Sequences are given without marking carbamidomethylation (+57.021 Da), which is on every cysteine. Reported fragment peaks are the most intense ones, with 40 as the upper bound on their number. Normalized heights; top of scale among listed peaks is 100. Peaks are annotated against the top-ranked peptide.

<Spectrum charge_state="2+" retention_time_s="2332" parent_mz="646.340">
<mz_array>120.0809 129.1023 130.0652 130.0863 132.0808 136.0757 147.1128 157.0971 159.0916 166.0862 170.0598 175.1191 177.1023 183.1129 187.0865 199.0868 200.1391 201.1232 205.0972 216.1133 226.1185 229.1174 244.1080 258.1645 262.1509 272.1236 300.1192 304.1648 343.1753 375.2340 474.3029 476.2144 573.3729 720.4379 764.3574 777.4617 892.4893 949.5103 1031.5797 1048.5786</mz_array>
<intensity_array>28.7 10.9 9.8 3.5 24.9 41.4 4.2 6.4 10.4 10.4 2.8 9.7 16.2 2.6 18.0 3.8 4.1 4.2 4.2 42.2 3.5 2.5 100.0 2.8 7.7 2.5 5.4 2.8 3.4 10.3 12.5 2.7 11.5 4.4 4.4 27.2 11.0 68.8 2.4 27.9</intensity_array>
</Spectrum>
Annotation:
244.1080	b2
949.5103	y9
216.1133	a2
120.0809	immonium F
1048.5786	y10
777.4617	y7
177.1023	int. GF-CO
474.3029	y4
573.3729	y5
892.4893	y8
129.1023	int. VG-CO
159.0916	immonium W
375.2340	y3
175.1191	y1
262.1509	y2
157.0971	int. VG
720.4379	y6
205.0972	int. GF
201.1232	int. IS
343.1753	b3
304.1648	int. GFV
183.1129	int. IS-H2O
272.1236	int. VGD
Candidate: GWVGDGFVVISR (prob. 90%)
Modifications: none
Theoretical neutral mass: 1290.6721 Da
Intensity explained: 74%
Bond coverage: 10 of 11

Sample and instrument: Sample organism: Homo sapiens. Experimental condition: material: urine; clinical group: healthy; extract: protein fraction (ultrafiltration retentate, digested); fraction: fraction 3-5; method: LC-MS/MS, Q Exactive. MS2 fragmentation method: HCD.